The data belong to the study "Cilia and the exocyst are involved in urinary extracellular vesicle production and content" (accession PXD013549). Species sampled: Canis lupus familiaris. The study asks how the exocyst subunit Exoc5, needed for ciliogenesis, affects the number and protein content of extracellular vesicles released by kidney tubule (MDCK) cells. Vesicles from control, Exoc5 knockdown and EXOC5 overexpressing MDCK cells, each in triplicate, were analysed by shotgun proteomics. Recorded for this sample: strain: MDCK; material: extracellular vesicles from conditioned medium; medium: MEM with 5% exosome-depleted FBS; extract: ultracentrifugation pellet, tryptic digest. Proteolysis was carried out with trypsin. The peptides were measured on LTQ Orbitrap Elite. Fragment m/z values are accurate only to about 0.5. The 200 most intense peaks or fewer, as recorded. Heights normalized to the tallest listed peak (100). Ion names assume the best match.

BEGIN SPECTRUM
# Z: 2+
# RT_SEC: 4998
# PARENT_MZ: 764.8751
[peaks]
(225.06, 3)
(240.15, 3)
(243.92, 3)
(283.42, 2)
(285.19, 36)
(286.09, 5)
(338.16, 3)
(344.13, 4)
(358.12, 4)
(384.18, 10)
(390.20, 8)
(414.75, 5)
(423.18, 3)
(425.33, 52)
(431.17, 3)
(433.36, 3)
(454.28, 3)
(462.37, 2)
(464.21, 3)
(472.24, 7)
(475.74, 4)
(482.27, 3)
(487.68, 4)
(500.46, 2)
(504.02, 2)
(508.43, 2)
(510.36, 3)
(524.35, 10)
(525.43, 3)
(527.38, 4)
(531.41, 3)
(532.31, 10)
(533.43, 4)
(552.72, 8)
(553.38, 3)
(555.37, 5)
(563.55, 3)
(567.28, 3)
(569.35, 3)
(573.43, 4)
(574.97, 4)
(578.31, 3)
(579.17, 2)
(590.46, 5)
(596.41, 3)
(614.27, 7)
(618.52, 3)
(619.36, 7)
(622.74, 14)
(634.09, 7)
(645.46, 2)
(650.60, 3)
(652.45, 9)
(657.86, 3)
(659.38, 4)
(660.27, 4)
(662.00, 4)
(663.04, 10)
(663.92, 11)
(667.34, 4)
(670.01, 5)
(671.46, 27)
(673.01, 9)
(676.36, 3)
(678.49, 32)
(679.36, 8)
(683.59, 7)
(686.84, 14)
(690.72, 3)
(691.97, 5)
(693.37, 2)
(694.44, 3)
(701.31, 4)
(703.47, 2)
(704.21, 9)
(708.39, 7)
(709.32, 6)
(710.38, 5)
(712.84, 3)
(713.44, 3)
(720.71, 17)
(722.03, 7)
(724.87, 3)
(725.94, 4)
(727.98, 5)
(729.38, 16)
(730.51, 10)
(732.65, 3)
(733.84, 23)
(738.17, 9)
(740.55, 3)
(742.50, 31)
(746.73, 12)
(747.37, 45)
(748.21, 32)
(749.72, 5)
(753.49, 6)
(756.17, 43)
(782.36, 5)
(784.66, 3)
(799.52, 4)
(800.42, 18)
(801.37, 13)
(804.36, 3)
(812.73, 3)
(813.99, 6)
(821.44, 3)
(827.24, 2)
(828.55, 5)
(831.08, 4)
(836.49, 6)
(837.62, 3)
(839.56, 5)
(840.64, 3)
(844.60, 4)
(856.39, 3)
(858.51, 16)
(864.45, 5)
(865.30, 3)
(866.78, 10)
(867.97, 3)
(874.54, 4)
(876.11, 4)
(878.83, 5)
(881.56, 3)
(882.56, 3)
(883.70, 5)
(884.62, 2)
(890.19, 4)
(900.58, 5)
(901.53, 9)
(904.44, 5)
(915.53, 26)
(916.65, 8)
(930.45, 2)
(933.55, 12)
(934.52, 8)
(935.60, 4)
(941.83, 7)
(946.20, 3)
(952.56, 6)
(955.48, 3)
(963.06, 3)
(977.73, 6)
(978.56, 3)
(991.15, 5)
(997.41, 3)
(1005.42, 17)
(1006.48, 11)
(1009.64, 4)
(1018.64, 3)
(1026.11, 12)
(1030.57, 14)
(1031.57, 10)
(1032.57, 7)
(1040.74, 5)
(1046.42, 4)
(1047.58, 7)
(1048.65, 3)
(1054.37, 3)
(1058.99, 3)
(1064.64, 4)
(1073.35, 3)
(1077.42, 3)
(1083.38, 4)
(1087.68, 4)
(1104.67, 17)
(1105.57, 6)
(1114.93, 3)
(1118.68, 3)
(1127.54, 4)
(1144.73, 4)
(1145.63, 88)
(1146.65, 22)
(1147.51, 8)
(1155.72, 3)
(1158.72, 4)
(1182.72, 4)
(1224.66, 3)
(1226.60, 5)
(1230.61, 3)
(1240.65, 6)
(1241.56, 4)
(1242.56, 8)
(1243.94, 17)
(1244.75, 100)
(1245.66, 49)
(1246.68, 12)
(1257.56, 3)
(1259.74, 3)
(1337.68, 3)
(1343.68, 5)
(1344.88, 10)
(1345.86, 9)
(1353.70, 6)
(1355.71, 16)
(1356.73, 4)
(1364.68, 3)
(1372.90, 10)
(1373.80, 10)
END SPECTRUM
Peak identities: 425.33 = y3 +HLR | 524.35 = y4 +V | 671.46 = y5 +F | 800.42 = y6 +E | 915.53 = y7 +D | 1030.57 = y8 +D | 1145.63 = y9 +D | 1244.75 = y10 +V | 686.84 = y11++ +Q | 285.19 = b2 +(cam)-VQ | 384.18 = b3 +V | 729.38 = b6 +DDD | 858.51 = b7 +E | 1005.42 = b8 +F | 1104.67 = b9 +V | 1127.54 = y9-H2O | 1226.60 = y10-H2O | 1355.71 = y11-NH3 | 482.27 = b4-NH3 | 596.41 = b5-H2O | 1337.68 = b11-NH3 | 756.17 = prec-H2O++ | 525.43 = y4 M+1 | 916.65 = y7 M+1 | 1006.48 = b8 M+1 | 1031.57 = y8 M+1 | 1105.57 = b9 M+1 | 1146.65 = y9 M+1 | 1245.66 = y10 M+1 | 1356.73 = y11-NH3 M+1
ID: (cam)-VQVDDDEFVHLR (probable, 85%); alternatively anything else (outside chance, 15%)
Modified residues: carbamidomethylation on the N-terminus
Monoisotopic mass: 1527.7318 Da
Error: +2.5 ppm
Share of listed intensity explained: 40%
Bonds covered: 9 of 11
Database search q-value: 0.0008
Measured neutral mass: 1527.736 Da